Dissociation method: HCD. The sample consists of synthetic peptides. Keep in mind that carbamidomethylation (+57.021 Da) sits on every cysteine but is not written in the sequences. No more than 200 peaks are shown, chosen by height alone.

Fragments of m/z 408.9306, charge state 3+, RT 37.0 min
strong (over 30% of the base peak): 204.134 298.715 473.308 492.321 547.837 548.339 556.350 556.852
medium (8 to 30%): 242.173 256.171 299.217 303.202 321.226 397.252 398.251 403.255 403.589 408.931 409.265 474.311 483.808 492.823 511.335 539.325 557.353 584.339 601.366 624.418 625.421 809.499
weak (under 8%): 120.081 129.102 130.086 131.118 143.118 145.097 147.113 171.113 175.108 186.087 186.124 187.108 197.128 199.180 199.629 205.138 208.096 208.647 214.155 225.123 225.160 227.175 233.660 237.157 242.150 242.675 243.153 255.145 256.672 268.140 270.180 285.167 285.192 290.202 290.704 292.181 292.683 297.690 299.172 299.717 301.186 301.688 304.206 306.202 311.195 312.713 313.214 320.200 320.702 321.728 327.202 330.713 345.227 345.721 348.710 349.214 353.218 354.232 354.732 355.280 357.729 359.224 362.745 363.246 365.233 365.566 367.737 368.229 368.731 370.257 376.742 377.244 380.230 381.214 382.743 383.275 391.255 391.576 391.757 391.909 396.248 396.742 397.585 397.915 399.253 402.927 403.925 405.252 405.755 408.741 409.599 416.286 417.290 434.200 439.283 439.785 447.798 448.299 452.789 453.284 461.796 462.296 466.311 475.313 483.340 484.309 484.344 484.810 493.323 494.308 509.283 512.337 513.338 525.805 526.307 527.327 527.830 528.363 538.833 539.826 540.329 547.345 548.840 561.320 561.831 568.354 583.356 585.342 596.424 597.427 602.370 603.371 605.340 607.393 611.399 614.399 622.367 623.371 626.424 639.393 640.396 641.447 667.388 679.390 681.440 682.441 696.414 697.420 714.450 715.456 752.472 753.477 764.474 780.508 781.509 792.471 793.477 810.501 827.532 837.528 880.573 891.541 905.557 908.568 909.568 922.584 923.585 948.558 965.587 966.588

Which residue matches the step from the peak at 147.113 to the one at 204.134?
Gap 57.021: glycine (G), residue mass 57.021.

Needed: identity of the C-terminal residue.
Lysine [K].

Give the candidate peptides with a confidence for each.
LQRLLQGLVGK
Confidence: high, 99%

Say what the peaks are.
129.10 = y1-H2O, 130.09 = y1-NH3, 143.12 = internal-GL-CO, 147.11 = y1, 171.11 = internal-GL, 186.09 = internal-QG, 186.12 = y2-H2O, 187.11 = y2-NH3, 199.18 = internal-LL-CO, 199.63 = b3²⁺, 204.13 = y2, 205.14 = y2 isotope, 208.65 = y4²⁺, 214.16 = a2, 225.12 = b2-NH3, 227.18 = internal-LL, 237.16 = y5²⁺, 242.15 = b2, 243.15 = b2 isotope, 256.17 = b4²⁺, 256.67 = b4²⁺ isotope, 270.18 = internal-GLV, 285.17 = internal-QR, 285.19 = y3-H2O, 299.17 = internal-LQG, 301.19 = y6²⁺, 301.69 = y6²⁺ isotope, 303.20 = y3, 304.21 = y3 isotope, 312.71 = b5²⁺, 313.21 = b5²⁺ isotope, 327.20 = internal-GLVG, 357.73 = y7²⁺, 367.74 = b6-H2O²⁺, 368.23 = b6-NH3²⁺, 368.73 = b6-NH3²⁺ isotope, 370.26 = a3, 376.74 = b6²⁺, 377.24 = b6²⁺ isotope, 383.28 = internal-RLL, 396.25 = b7-H2O²⁺, 396.74 = b7-NH3²⁺, 398.25 = internal-QRL, 399.25 = internal-QRL isotope, 402.93 = precursor-H2O³⁺, 403.26 = precursor-NH3³⁺, 403.59 = precursor-NH3³⁺ isotope, 403.93 = precursor-NH3³⁺ 2nd isotope, 405.25 = b7²⁺, 405.76 = b7²⁺ isotope, 408.93 = precursor³⁺, 409.27 = precursor³⁺ isotope, 409.60 = precursor³⁺ 2nd isotope, 416.29 = y4, 417.29 = y4 isotope, 452.79 = b8-H2O²⁺, 453.28 = b8-NH3²⁺, 461.80 = b8²⁺, 462.30 = b8²⁺ isotope, 473.31 = y5, 474.31 = y5 isotope, 475.31 = y5 2nd isotope, 483.34 = a4, 483.81 = y9-NH3²⁺, 484.31 = y9-NH3²⁺ isotope, 484.34 = a4 isotope, 484.81 = y9-NH3²⁺ 2nd isotope, 492.32 = y9²⁺, 492.82 = y9²⁺ isotope, 493.32 = y9²⁺ 2nd isotope, 494.31 = b4-NH3, 511.34 = b4, 512.34 = b4 isotope, 513.34 = b4 2nd isotope, 547.84 = y10-NH3²⁺, 548.34 = y10-NH3²⁺ isotope, 548.84 = y10-NH3²⁺ 2nd isotope, 556.35 = y10²⁺, 556.85 = y10²⁺ isotope, 557.35 = y10²⁺ 2nd isotope, 584.34 = y6-NH3, 585.34 = y6-NH3 isotope, 596.42 = a5, 597.43 = a5 isotope, 601.37 = y6, 602.37 = y6 isotope, 603.37 = y6 2nd isotope, 607.39 = b5-NH3, 624.42 = b5, 625.42 = b5 isotope, 626.42 = b5 2nd isotope, 714.45 = y7, 715.46 = y7 isotope, 752.47 = b6, 753.48 = b6 isotope, 792.47 = b7-NH3, 793.48 = b7-NH3 isotope, 809.50 = b7, 810.50 = b7 isotope, 827.53 = y8, 905.56 = b8-NH3, 922.58 = b8, 923.59 = b8 isotope

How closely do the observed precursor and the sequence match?
The m/z should be 408.9311 in theory, so the error is -1.2 ppm.

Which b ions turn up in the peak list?
b2, b3, b4, b5, b6, b7 and b8.

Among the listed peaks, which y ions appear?
y1, y2, y3, y4, y5, y6, y7, y8, y9 and y10.

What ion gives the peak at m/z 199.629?
That's b3²⁺ at m/z 199.629, in other words the first 3 residues (LQR), charge 2+.